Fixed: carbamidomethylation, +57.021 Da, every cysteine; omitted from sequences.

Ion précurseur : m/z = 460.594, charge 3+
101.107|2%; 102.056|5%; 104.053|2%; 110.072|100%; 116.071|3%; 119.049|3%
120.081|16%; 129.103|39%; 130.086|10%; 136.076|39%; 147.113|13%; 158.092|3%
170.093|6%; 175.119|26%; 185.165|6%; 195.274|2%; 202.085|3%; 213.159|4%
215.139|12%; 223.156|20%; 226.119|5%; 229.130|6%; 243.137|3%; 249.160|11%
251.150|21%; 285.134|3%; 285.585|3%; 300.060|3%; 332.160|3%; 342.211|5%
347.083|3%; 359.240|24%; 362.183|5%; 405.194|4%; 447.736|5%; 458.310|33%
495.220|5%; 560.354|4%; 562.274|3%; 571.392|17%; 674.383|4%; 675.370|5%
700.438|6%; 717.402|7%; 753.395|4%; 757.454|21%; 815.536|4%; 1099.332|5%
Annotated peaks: 175.119 y_1, 359.240 y_3, 458.310 y_4, 571.392 y_5, 700.438 y_6, 757.454 y_7, 251.150 b_2, 495.220 b_4, 405.194 b_7++, 158.092 y_1-NH3, 229.130 y_2-NH3, 342.211 y_3-NH3, 362.183 b_3-H2O, 332.160 b_6-NH3++, 223.156 a_2, 185.165 int IV-CO, 213.159 int IV, 101.107 immonium K, 102.056 immonium E, 110.072 immonium H
Rank 1: HLEDKGEIVIAR
Confidence: near certain
Molecular formula: C60H102N18O19; Calculated monoisotopic mass: 1378.7569 Da; Bonds covered: 8 of 11; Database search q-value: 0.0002; Protein: Flagellar motor switch protein FliG (fliG, S5ZW73); Neutral mass: 1378.760 Da; Order not shown by the fragments: H1-L2, E3-D4, I10-A11

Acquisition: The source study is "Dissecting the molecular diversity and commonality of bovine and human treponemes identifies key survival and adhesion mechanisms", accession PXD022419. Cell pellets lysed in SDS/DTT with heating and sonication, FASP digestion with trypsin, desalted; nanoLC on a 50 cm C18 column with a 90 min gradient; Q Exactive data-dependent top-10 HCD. The sample: organism: Treponema pedis; material: cell pellet. Protein digestion was performed with trypsin. Source instrument: Q Exactive.